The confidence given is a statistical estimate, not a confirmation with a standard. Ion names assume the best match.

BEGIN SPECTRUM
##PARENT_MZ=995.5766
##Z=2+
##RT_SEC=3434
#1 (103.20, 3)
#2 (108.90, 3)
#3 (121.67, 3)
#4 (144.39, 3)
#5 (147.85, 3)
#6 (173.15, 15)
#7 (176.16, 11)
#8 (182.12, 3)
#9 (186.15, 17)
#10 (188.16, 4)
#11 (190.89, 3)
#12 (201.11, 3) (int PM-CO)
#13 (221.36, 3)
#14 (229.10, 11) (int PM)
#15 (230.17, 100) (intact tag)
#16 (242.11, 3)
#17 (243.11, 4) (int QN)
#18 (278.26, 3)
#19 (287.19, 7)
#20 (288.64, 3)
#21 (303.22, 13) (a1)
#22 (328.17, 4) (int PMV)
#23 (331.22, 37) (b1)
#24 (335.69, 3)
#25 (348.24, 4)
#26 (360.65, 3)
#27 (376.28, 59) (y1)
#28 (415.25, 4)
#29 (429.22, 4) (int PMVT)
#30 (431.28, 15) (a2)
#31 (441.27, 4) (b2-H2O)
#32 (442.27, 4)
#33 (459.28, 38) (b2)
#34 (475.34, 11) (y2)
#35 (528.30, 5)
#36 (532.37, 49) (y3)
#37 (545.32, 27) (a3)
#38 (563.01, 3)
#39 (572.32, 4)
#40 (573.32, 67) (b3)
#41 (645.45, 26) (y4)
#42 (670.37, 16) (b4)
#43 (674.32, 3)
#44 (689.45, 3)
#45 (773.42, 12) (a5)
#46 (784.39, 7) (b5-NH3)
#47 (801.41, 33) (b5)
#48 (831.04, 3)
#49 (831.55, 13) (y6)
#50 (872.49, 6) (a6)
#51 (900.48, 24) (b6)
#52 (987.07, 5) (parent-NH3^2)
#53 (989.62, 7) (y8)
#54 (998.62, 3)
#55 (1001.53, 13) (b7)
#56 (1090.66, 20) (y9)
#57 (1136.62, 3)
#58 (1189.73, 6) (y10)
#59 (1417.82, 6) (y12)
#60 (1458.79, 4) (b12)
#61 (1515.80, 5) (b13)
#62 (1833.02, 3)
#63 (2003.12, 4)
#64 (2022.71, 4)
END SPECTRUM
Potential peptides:
#1 [TMT6plex]-TQNPMVTGTSVLGVK[TMT6plex], probability 99%
Modifications: a TMT 6/10/11-plex tag on the N-terminus and a TMT 6/10/11-plex tag on K15 | Formula: C81[13C]8H154N20[15N]2O26S | Error: +2.6 ppm | Order not shown by the fragments: G8-T9, S10-V11

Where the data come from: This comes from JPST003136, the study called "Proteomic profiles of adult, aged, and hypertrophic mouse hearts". The analysed material came from Mus musculus. The study examines how protein isoform usage in the mouse heart changes with age and with isoproterenol-induced pathological hypertrophy, compared with the fetal gene program. Adult and aged mice of both sexes received saline or isoproterenol by osmotic pump for 7 or 14 days. Left ventricle proteomes were multiplexed with TMT 10-plex. Sample conditions: strain: C57BL/6J; material: heart left ventricle. Digestion enzyme: trypsin. Setup: Q Exactive, HCD.